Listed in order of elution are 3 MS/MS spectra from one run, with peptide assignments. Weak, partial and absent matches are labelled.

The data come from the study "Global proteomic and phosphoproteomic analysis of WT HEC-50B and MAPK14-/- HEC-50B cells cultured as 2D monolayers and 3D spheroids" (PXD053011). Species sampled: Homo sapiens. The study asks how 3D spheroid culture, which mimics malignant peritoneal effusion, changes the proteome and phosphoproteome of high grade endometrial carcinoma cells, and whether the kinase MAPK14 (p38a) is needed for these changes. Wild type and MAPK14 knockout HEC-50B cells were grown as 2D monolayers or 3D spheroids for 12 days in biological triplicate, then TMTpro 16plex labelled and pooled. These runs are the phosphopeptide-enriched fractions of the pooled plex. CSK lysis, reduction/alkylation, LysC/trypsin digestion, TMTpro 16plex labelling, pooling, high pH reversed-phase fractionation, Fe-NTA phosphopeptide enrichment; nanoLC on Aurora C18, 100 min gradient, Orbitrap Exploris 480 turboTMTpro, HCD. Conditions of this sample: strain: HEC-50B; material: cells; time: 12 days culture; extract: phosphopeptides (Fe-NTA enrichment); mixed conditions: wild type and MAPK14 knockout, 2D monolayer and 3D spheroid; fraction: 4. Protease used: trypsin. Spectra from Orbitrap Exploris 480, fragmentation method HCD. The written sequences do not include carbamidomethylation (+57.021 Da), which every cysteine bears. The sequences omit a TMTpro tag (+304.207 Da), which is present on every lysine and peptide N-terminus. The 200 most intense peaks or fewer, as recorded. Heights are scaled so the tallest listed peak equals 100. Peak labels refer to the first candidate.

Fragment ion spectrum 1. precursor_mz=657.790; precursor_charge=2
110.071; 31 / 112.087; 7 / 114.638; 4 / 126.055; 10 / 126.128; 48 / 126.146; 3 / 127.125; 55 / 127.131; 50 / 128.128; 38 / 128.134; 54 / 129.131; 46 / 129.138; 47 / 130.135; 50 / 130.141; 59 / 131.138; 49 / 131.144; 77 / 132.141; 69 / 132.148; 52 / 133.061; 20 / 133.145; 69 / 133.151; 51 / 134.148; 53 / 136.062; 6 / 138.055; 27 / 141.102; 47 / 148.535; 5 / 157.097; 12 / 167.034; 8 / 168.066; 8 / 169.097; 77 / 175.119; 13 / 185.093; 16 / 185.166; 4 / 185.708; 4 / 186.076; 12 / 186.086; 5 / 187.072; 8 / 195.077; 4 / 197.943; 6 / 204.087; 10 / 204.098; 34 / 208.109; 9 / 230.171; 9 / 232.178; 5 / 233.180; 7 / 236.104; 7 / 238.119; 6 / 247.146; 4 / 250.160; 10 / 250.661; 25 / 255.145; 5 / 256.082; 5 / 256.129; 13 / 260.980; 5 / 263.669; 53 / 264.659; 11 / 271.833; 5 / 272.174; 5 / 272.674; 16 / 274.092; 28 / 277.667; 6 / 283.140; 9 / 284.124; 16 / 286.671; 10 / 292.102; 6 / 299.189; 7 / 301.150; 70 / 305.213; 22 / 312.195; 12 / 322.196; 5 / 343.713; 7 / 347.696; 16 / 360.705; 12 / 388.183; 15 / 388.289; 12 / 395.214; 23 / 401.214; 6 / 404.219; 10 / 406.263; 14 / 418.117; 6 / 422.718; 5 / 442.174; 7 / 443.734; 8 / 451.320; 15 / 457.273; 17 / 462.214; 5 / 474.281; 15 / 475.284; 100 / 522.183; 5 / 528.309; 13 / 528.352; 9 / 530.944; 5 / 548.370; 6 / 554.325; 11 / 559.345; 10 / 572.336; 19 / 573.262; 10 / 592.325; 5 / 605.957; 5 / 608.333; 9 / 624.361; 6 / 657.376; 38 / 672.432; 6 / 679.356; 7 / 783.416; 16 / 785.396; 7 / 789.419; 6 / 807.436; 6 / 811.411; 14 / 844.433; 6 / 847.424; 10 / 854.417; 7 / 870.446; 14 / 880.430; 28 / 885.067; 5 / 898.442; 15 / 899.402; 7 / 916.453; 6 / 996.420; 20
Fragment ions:
* 126.128 = reporter
* 127.125 = reporter
* 127.131 = reporter
* 128.128 = reporter
* 128.134 = reporter
* 129.131 = reporter
* 129.138 = reporter
* 130.135 = reporter
* 130.141 = reporter
* 131.138 = reporter
* 131.144 = reporter
* 132.141 = reporter
* 132.148 = reporter
* 133.145 = reporter
* 133.151 = reporter
* 134.148 = reporter
* 186.086 = y2-H2O
* 187.072 = y2-NH3
* 204.098 = y2
* 238.119 = int SPA-H2O
* 256.129 = int SPA
* 283.140 = y3-H2O
* 284.124 = y3-NH3
* 301.150 = y3
* 305.213 = whole tag
* 388.183 = y4
* 406.263 = b1
* 442.174 = int PPCS
* 475.284 = b2-H3PO4
* 572.336 = b3-H3PO4
* 573.262 = b2
* 916.453 = b6-H3PO4
* 996.420 = b6-H2O
Rank 1: TS(ph)PPCSPAN
Probability correct: 0.99
From protein: Choline-phosphate cytidylyltransferase A (PCYT1A, P49585); Location: 342-350; Species: Homo sapiens; Termini: one end was not made by the enzyme

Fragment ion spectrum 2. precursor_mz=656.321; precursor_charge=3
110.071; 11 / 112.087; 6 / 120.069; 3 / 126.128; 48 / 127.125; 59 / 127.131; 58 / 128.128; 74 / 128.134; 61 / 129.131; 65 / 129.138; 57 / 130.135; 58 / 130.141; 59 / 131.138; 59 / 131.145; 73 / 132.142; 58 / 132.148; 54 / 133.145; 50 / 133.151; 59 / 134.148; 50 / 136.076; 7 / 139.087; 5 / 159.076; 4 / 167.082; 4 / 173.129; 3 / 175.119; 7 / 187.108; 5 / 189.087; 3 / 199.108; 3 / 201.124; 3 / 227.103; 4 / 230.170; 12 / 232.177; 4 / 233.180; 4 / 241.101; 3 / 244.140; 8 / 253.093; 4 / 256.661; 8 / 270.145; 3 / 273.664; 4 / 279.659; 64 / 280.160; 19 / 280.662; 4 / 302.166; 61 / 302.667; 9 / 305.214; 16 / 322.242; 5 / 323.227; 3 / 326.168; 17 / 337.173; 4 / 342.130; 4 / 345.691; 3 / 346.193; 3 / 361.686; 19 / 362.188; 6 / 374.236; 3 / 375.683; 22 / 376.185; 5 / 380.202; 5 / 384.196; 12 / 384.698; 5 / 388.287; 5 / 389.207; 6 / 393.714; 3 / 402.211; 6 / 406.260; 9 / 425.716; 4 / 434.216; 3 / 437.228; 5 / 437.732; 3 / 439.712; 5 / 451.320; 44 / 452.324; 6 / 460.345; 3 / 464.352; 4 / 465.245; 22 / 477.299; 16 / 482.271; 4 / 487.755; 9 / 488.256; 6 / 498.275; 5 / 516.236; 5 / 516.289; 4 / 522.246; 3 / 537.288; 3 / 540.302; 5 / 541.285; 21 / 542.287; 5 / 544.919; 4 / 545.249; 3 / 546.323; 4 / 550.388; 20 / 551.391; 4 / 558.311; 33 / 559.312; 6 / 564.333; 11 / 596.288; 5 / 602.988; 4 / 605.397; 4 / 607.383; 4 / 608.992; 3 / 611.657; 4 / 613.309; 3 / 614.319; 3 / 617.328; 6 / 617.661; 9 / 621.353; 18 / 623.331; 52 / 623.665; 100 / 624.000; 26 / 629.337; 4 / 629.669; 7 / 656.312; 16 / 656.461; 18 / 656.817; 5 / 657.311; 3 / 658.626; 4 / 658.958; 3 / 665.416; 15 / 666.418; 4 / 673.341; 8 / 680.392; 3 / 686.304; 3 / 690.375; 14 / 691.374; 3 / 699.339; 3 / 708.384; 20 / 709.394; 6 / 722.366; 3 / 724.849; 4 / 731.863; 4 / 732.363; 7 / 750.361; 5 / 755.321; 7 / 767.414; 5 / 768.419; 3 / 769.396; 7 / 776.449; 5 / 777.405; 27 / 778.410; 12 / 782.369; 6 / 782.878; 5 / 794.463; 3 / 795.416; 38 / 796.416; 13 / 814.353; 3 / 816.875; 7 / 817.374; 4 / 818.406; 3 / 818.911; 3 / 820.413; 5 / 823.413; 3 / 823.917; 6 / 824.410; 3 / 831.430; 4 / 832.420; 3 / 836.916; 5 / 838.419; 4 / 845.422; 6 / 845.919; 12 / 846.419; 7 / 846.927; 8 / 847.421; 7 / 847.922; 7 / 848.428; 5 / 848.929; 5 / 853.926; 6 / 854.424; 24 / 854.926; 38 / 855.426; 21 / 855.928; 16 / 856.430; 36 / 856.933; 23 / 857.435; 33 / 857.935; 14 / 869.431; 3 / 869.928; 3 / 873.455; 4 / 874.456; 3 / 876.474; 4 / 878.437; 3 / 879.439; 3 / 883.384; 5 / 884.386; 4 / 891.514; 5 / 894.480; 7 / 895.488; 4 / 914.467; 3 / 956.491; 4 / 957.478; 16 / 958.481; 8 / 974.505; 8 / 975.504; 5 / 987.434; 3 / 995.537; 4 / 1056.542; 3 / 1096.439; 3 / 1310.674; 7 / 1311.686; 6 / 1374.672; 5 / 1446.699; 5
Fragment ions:
* 112.087 = imm(R-NH3)
* 126.128 = reporter
* 127.125 = reporter
* 127.131 = reporter
* 128.128 = reporter
* 128.134 = reporter
* 129.131 = reporter
* 129.138 = reporter
* 130.135 = reporter
* 130.141 = reporter
* 131.138 = reporter
* 131.145 = reporter
* 132.142 = reporter
* 132.148 = reporter
* 133.145 = reporter
* 133.151 = reporter
* 134.148 = reporter
* 175.119 = y1
* 241.101 = y3-NH3++
* 244.140 = y2-H3PO4
* 279.659 = y5-H3PO4++
* 280.160 = y5-H3PO4++ 13C
* 280.662 = y5-H3PO4++ 13C2
* 305.214 = whole tag
* 337.173 = y6-H3PO4++
* 393.714 = y7-H3PO4++
* 406.260 = b1
* 437.228 = y8-H3PO4++
* 437.732 = y8-H3PO4++ 13C
* 477.299 = b2
* 487.755 = y9-H3PO4++
* 488.256 = y9-H3PO4++ 13C
* 537.288 = y10-H3PO4++
* 546.323 = b3-H2O
* 558.311 = y5-H3PO4
* 559.312 = y5-H3PO4 13C
* 564.333 = b3
* 621.353 = b4
* 623.331 = p-H3PO4+++
* 623.665 = p-H3PO4+++ 13C
* 624.000 = p-H3PO4+++ 13C2
* 673.341 = y6-H3PO4
* 680.392 = a5
* 690.375 = b5-H2O
* 691.374 = b5-H2O 13C
* 708.384 = b5
* 709.394 = b5 13C
* 731.863 = y15-H3PO4++
* 732.363 = y15-H3PO4++ 13C
* 777.405 = b6-H2O
* 778.410 = b6-H2O 13C
* 795.416 = b6
* 796.416 = b6 13C
* 873.455 = y8-H3PO4
* 874.456 = y8-H3PO4 13C
* 876.474 = b7-H2O
* 894.480 = b7
* 895.488 = b7 13C
* 974.505 = y9-H3PO4
* 975.504 = y9-H3PO4 13C
* 995.537 = b8
* 1310.674 = b11
* 1311.686 = b11 13C
Rank 1: TASGSSVTSLDGTRS(ph)R at M+1
Probability correct: 0.80
Other contenders: TASGSSVTSLDGT(ph)RSR at M+1 (confidence 0.10)
From protein: Protein NDRG1 (NDRG1, Q92597); Location: 328-343; Species: Homo sapiens

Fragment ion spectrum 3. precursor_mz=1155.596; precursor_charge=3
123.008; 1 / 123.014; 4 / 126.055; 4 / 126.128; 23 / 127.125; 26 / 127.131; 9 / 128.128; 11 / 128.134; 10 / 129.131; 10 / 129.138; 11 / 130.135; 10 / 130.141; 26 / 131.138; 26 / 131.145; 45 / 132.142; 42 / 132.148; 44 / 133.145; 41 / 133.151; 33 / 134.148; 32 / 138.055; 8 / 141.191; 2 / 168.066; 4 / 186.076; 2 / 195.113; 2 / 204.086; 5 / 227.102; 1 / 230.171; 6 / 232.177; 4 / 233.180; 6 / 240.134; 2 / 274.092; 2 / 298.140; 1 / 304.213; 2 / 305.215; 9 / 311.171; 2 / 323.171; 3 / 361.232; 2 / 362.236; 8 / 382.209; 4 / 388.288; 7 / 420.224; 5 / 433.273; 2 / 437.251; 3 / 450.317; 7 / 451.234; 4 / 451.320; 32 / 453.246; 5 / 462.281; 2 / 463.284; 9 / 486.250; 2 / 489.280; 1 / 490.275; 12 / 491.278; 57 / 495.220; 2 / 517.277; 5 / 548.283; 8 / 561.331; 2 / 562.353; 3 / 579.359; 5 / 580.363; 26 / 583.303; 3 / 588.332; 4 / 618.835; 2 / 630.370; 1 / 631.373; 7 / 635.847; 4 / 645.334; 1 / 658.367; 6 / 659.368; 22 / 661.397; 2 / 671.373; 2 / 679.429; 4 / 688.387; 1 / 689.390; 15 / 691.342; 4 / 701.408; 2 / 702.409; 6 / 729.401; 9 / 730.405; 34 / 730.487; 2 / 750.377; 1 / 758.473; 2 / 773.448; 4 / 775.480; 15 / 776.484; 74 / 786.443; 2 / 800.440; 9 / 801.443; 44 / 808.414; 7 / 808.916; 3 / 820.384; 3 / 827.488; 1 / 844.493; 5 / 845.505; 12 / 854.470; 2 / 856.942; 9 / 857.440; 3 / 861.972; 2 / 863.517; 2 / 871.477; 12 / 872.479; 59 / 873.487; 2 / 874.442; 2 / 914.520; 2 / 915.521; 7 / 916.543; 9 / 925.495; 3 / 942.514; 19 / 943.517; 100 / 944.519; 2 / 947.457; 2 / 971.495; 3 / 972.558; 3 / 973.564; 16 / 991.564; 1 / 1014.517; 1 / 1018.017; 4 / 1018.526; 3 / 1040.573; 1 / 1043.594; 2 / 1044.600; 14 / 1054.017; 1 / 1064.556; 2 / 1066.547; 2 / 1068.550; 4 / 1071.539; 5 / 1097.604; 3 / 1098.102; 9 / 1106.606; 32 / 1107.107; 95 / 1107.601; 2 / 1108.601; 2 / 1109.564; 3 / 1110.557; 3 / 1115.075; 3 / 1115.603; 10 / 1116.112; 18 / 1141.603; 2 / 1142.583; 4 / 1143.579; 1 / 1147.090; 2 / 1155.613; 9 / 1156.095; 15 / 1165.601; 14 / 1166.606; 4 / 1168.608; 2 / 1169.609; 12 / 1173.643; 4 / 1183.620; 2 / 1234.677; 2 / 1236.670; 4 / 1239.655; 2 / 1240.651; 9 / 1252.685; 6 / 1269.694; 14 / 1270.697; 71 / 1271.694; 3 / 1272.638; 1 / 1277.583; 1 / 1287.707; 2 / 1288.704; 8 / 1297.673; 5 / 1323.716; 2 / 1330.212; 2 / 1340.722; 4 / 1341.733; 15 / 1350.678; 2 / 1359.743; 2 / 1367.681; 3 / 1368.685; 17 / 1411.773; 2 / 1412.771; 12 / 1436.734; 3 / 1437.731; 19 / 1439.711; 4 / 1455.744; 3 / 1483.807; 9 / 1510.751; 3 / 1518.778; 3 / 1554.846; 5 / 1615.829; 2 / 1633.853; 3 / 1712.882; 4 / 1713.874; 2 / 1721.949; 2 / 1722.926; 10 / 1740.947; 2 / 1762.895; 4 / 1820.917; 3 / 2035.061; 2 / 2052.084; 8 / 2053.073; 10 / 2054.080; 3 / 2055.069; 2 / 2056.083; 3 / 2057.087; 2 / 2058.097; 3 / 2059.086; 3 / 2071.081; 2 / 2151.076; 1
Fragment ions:
* 126.128 = reporter
* 127.125 = reporter
* 127.131 = reporter
* 128.128 = reporter
* 128.134 = reporter
* 129.131 = reporter
* 129.138 = reporter
* 130.135 = reporter
* 130.141 = reporter
* 131.138 = reporter
* 131.145 = reporter
* 132.142 = reporter
* 132.148 = reporter
* 133.145 = reporter
* 133.151 = reporter
* 134.148 = reporter
* 305.215 = whole tag
* 433.273 = b1
* 486.250 = y9++
* 561.331 = b2
* 583.303 = y11++
* 661.397 = a3
* 689.390 = b3
* 786.443 = b4
* 808.414 = y15++
* 808.916 = y15++ 13C
* 856.942 = y16++
* 857.440 = y16++ 13C
* 874.442 = y8
* 971.495 = y9
* 1018.017 = y19++
* 1018.526 = y19++ 13C
* 1066.547 = y20++
* 1068.550 = y10
* 1115.075 = y21++
* 1155.613 = p+++
* 1165.601 = y11
* 1166.606 = y11 13C
* 1236.670 = b8
* 1412.771 = b10-H2O
* 1518.778 = y14
* 1615.829 = y15
* 1712.882 = y16
* 1713.874 = y16 13C
Rank 1: QQQPPPQQPPPPQPPPQQPPPPPSYSPAR
Probability correct: 0.50